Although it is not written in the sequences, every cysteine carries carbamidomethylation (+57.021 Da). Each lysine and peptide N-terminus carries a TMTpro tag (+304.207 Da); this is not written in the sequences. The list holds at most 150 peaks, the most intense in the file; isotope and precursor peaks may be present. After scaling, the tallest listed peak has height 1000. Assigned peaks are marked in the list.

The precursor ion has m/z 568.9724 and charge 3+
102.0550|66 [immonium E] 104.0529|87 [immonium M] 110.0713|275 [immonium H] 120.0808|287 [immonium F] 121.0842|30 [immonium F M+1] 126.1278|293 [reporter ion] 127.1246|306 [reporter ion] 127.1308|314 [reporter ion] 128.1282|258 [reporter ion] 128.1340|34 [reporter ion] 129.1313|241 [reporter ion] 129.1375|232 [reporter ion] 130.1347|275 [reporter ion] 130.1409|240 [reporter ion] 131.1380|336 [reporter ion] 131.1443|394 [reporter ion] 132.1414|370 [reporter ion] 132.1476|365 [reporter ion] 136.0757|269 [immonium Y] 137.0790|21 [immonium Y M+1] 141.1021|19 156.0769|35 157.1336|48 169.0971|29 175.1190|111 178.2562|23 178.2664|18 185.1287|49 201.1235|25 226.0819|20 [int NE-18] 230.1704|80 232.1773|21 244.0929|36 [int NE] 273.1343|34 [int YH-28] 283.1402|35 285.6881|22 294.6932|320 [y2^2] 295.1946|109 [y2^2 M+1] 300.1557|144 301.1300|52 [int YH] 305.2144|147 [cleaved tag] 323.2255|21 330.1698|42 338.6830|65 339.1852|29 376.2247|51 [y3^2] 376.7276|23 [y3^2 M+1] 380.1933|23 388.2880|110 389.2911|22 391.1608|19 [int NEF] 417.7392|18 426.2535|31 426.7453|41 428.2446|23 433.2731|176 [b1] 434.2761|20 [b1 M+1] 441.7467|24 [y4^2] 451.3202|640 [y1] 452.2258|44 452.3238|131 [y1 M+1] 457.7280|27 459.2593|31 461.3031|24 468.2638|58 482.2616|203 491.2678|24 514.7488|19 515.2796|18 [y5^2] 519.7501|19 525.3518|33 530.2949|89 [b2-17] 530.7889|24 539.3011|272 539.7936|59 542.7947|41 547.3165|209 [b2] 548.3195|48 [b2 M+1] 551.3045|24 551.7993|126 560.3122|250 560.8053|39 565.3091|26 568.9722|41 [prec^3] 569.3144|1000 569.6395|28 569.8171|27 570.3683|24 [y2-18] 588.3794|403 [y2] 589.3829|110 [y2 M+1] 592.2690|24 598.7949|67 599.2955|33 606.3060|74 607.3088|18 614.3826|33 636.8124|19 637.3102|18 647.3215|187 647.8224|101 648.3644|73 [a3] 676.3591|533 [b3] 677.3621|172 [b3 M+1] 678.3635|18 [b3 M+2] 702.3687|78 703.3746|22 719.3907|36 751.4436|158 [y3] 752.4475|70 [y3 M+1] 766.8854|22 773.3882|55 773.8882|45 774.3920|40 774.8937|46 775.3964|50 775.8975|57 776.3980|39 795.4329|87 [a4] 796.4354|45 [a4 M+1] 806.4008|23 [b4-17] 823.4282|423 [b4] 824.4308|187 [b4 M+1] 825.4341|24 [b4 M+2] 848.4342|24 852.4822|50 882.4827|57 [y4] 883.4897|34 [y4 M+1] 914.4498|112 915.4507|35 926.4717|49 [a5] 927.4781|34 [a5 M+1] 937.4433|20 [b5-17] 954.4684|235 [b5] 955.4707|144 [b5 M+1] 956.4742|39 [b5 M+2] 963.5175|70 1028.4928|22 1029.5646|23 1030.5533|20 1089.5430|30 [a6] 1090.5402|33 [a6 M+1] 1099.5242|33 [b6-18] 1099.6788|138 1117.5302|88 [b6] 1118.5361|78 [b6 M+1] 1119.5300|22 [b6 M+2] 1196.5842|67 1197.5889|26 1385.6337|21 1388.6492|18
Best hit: QNEFMYHK, firm, 99%
Formula: C65[13C]14H119N15[15N]4O20S
Calculated mass: 1703.8951 Da
Mass error: +0.2 ppm
Share of listed intensity explained: 66%
Species: Mus musculus
Precursor neutral mass: 1703.895 Da

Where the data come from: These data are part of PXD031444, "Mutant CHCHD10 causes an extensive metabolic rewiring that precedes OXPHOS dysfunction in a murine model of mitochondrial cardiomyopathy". Sample organism: Mus musculus. Digestion was done with trypsin. Fragmentation was carried out by HCD, with Orbitrap Fusion Lumos as the instrument.